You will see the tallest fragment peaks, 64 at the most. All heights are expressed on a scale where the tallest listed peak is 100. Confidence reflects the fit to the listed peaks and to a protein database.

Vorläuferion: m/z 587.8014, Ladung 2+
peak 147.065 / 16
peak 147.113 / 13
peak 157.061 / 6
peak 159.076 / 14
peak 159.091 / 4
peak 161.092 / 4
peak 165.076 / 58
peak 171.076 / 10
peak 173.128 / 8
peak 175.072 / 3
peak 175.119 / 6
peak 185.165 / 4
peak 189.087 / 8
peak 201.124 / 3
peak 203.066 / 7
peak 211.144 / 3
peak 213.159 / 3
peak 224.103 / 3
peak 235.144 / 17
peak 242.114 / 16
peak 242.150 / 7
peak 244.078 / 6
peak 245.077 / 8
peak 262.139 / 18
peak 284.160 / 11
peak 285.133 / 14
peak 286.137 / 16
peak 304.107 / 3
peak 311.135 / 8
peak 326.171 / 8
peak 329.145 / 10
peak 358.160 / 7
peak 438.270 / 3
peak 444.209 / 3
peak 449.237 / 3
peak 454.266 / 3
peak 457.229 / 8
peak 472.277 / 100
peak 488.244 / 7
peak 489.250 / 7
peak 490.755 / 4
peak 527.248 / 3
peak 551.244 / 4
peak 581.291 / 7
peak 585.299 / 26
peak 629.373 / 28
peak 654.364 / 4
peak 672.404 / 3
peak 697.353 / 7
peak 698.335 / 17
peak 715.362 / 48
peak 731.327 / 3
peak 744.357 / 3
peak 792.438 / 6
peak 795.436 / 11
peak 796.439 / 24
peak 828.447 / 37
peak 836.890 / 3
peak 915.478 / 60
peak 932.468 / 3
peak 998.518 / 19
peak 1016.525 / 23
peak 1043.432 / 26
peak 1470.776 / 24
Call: ASTSLQDPLDK
ID confidence: secure
Other contenders: -
Intensity explained: 52%; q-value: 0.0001; Organism: Mus musculus; Observed mass: 1173.588 Da
Peak annotations:
| m/z | ion |
|---|---|
| 147.11 | y_1 |
| 159.08 | b_2 |
| 161.09 | int ST-CO |
| 171.08 | int ST-H2O |
| 173.13 | int SL-CO |
| 189.09 | int ST |
| 201.12 | int SL |
| 211.14 | int PL |
| 242.11 | b_3-H2O |
| 242.15 | int LQ |
| 262.14 | y_2 |
| 326.17 | int DPL |
| 329.15 | b_4-H2O |
| 444.21 | int SLQD |
| 449.24 | y_8-H2O²⁺ |
| 454.27 | y_4-H2O |
| 472.28 | y_4 |
| 697.35 | y_6-H2O |
| 698.34 | y_6-NH3 |
| 715.36 | y_6 |
| 828.45 | y_7 |
| 915.48 | y_8 |
| 998.52 | y_9-H2O |
| 1016.53 | y_9 |

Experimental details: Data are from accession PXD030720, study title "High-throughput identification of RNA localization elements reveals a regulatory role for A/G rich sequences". The biological source of the sample is Mus musculus. The sample: material: RNA pull-down eluate from differentiated neuronal cell lysate; extract: desthiobiotinylated RNA affinity purification. Enzyme used for proteolysis: trypsin. Spectrometer: Q Exactive HF. Fragment m/z values are singly charged equivalents where a charge could be assigned, and as recorded otherwise.